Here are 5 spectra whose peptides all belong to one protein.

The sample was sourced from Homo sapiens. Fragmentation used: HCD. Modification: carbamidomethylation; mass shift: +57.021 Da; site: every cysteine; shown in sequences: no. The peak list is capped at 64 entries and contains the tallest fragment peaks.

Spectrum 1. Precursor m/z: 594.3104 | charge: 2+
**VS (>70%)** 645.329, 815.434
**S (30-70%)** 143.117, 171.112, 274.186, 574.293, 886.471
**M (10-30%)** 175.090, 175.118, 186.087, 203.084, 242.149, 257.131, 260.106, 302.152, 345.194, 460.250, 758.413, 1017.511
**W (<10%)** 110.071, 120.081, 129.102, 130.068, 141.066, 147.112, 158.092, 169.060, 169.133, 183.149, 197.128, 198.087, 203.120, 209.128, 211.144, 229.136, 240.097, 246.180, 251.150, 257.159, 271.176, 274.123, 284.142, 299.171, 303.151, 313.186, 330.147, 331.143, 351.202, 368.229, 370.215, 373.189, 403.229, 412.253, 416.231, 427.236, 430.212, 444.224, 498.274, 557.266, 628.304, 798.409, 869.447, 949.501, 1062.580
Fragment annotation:
175.12  y_1
274.19  y_2
403.23  y_3
460.25  y_4
574.29  y_5
645.33  y_6
758.41  y_7
815.43  y_8
886.47  y_9
1017.51  y_10
171.11  b_2
302.15  b_3
373.19  b_4
430.21  b_5
158.09  y_1-NH3
257.16  y_2-NH3
557.27  y_5-NH3
628.30  y_6-NH3
798.41  y_8-NH3
869.45  y_9-NH3
284.14  b_3-H2O
143.12  a_2
345.19  a_4
175.09  MA-CO internal
186.09  AN internal
203.08  MA internal
242.15  AGL internal
260.11  MAG internal
299.17  LAN internal
313.19  AGLA internal
Proposed sequence: AVMAGLANGEVR [almost certain]

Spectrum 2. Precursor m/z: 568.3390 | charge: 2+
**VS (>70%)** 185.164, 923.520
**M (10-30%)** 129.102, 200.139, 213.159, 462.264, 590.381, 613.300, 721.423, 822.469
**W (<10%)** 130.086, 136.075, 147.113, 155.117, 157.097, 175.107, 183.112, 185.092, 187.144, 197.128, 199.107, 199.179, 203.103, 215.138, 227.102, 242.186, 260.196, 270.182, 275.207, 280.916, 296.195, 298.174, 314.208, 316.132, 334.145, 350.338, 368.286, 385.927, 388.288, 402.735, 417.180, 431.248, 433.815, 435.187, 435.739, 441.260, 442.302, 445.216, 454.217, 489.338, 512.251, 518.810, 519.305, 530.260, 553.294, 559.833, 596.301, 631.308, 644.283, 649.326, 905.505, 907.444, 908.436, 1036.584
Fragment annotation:
147.11  y_1
275.21  y_2
388.29  y_3
489.34  y_4
590.38  y_5
721.42  y_6
822.47  y_7
923.52  y_8
462.26  y_8 2+
518.81  y_9 2+
213.16  b_2
314.21  b_3
129.10  y_1-H2O
130.09  y_1-NH3
402.74  y_7-H2O 2+
905.51  y_8-H2O
296.20  b_3-H2O
185.16  a_2
559.83  precursor-NH3 2+
175.11  TT-CO internal
185.09  TT-H2O internal
187.14  IT-CO internal
197.13  IT-H2O internal
203.10  TT internal
215.14  IT internal
242.19  LK internal
316.13  TTM-H2O internal
334.15  TTM internal
435.19  TTMT internal
Proposed sequence: VITTMTTLKK [almost certain]

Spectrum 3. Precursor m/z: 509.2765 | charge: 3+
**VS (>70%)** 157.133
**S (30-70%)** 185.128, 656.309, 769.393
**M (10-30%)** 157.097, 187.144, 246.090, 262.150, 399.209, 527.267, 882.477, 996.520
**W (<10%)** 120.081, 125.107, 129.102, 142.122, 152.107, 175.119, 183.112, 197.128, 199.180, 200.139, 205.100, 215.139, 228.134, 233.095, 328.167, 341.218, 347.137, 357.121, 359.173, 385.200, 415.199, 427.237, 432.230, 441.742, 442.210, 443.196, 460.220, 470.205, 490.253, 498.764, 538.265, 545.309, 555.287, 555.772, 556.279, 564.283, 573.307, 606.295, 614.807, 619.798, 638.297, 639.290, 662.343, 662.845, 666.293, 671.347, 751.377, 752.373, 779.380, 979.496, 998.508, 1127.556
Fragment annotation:
175.12  y_1
262.15  y_2
399.21  y_3
527.27  y_4
656.31  y_5
769.39  y_6
385.20  y_6 2+
882.48  y_7
441.74  y_7 2+
996.52  y_8
498.76  y_8 2+
1127.56  y_9
564.28  y_9 2+
614.81  y_10 2+
671.35  y_11 2+
185.13  b_2
638.30  y_5-H2O
751.38  y_6-H2O
752.37  y_6-NH3
979.50  y_8-NH3
490.25  y_8-NH3 2+
555.77  y_9-NH3 2+
606.30  y_10-NH3 2+
662.34  y_11-H2O 2+
157.13  a_2
187.14  LT-CO internal
197.13  LT-H2O internal
200.14  NL-CO internal
205.10  TM-CO internal
215.14  LT internal
228.13  NL internal
233.10  TM internal
246.09  MN internal
341.22  NLL internal
347.14  TMN internal
359.17  MNL internal
460.22  LTMN internal
662.85  y_11-H2O 2+ isotope
Proposed sequence: AILTMNLLEQHSR [almost certain]

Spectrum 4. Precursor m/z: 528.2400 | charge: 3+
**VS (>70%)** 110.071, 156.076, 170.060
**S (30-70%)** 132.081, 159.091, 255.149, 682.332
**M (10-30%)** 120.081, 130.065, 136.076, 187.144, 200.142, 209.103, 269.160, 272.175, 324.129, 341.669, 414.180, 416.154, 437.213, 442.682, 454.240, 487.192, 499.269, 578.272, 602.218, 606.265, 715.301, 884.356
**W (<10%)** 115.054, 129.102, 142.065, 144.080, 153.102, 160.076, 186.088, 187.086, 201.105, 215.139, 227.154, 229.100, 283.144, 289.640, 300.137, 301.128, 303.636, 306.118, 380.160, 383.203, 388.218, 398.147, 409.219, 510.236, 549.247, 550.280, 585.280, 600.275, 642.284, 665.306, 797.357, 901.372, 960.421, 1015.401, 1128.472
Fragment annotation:
156.08  y_1
269.16  y_2
383.20  y_3
454.24  y_4
585.28  y_5
682.33  y_6
341.67  y_6 2+
797.36  y_7
960.42  y_8
549.25  y_9 2+
437.21  y_4-NH3
665.31  y_6-NH3
272.18  a_2
186.09  AN internal
201.11  PM-CO internal
209.10  AH internal
229.10  PM internal
300.14  PMA internal
301.13  HY internal
324.13  DAH internal
414.18  PMAN internal
416.15  HYD internal
487.19  DAHY internal
110.07  imm(H)
136.08  imm(Y)
159.09  imm(W)
Proposed sequence: WLDAHYDPMANIH [almost certain]

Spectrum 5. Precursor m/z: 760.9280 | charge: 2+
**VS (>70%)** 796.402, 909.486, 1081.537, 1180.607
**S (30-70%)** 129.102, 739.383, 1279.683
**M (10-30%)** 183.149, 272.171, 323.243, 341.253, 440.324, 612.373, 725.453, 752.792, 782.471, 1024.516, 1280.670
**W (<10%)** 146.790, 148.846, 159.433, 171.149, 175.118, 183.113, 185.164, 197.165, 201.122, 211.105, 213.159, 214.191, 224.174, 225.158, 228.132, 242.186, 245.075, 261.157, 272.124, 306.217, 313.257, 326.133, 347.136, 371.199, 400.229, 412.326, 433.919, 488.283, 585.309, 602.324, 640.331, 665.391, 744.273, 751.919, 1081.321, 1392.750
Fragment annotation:
175.12  y_1
272.17  y_2
400.23  y_3
585.31  y_5
739.38  y_7
796.40  y_8
909.49  y_9
1024.52  y_10
1081.54  y_11
1180.61  y_12
1279.68  y_13
640.33  y_13 2+
1392.75  y_14
242.19  b_2
341.25  b_3
440.32  b_4
612.37  b_6
725.45  b_7
782.47  b_8
224.17  b_2-H2O
225.16  b_2-NH3
323.24  b_3-H2O
488.28  b_11-H2O 2+
214.19  a_2
313.26  a_3
412.33  a_4
751.92  precursor-H2O 2+
185.16  LV-CO internal
213.16  LV internal
272.12  VGD internal
Proposed sequence: KLVVGDLGPGGQQPR [almost certain]

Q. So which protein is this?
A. BBSome complex member BBS1 (BBS1, Q8NFJ9).

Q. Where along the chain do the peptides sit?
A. WLDAHYDPMANIH (23-35), KLVVGDLGPGGQQPR (53-67), VITTMTTLKK (199-208), AILTMNLLEQHSR (329-341), AVMAGLANGEVR (345-356).

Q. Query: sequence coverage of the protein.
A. 63 of 593 residues; coverage 11%.